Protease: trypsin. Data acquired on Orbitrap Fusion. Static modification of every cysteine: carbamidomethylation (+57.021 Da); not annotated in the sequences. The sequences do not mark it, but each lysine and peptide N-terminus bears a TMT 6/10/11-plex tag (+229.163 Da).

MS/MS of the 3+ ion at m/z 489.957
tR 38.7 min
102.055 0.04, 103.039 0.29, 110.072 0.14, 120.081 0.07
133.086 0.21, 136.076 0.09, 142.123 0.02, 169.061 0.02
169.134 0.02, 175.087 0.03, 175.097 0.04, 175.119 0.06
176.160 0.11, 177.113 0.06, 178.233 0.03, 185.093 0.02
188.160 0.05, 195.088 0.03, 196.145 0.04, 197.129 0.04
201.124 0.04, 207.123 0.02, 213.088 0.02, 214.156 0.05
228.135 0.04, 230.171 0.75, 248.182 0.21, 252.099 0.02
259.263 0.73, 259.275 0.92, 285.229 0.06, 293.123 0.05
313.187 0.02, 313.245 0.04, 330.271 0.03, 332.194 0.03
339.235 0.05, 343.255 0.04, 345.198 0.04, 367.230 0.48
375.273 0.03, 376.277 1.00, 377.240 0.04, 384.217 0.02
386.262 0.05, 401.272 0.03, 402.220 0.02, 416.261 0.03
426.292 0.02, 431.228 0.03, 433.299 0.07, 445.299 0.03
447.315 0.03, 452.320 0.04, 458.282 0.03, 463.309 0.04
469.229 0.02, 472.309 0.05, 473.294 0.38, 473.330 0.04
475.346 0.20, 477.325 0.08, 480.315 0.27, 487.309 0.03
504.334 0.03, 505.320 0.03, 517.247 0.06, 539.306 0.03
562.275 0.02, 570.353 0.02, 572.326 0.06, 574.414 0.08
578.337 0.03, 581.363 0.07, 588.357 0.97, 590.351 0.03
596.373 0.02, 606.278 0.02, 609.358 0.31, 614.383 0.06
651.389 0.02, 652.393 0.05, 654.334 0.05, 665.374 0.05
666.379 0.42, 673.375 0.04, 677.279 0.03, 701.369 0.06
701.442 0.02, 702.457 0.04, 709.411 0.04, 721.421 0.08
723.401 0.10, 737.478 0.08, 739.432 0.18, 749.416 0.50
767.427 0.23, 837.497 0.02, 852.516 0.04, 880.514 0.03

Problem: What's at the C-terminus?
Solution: Lysine (K)

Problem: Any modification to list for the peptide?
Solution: The answer is no.

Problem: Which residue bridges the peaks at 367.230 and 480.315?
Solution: Difference 113.085, in line with leucine or isoleucine (L/I) (residue mass 113.084).

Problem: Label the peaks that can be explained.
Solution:
376.28 y1 +K
588.36 y3 +PD
701.44 y4 +L
367.23 b1 +H
480.32 b2 +I
609.36 b3 +E
666.38 b4 +G
767.43 b5 +T
384.22 b5 2+
880.51 b6 +L
473.29 y2-H2O
749.42 b5-H2O
339.24 a1
452.32 a2
581.36 a3
739.43 a5
852.52 a6
185.09 int(PD-CO)
213.09 int(PD)
102.06 imm(E)
110.07 imm(H)
230.17 tag ion

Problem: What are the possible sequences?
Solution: HIEGTLPDK
Match probability: 99%

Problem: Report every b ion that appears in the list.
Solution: b1, b2, b3, b4, b5 and b6.

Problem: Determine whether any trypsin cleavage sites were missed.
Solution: No, none.

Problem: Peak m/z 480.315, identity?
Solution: The signal at m/z 480.315 corresponds to b2, namely the first 2 residues (HI), charge 1+.

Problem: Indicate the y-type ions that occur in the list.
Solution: y1, y3 and y4.